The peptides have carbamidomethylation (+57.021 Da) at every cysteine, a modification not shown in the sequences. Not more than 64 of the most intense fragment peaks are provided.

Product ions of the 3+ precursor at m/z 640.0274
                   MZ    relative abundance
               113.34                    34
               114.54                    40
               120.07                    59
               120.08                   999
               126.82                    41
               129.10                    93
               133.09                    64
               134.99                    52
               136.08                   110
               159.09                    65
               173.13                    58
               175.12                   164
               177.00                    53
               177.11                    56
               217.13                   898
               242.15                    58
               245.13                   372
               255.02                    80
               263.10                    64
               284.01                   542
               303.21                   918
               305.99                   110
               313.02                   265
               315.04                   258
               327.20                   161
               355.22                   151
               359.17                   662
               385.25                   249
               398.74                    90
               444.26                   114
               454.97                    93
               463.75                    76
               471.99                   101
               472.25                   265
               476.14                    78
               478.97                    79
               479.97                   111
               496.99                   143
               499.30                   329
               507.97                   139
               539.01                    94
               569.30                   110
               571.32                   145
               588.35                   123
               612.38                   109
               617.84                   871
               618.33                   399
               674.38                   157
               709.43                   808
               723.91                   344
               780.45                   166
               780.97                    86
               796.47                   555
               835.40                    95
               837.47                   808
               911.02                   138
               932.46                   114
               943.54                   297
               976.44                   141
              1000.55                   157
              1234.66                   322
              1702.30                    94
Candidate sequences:
* PFNIVLPHGNQLGIDKR	0.99
Formula: C87H140N26O23 | Calculated mass: 1917.0585 Da | Precursor error: +1.0 ppm | Protein match: Grainyhead-like protein 1 homolog (GRHL1, Q9NZI5) | Observed mass: 1917.060 Da | Order not fixed by the main ion series: P1-F2, N10-L12, G13-D15
Fragment ions:
m/z 120.08: Imm-F
m/z 303.21: y2
m/z 217.13: a2
m/z 617.84: y11++
m/z 837.47: y15++
m/z 359.17: b3
m/z 245.13: b2
m/z 723.91: y13++
m/z 1234.66: y11
m/z 943.54: y8
m/z 472.25: b4
m/z 780.45: y14++
m/z 175.12: y1
m/z 327.20: int. NIV
m/z 1000.55: y9
m/z 674.38: y12++
m/z 571.32: b5
m/z 588.35: y5
m/z 444.26: a4
m/z 569.30: y10++
m/z 242.15: int. QL

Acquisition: Sampled organism(s): Homo sapiens. How were the ions fragmented? By HCD.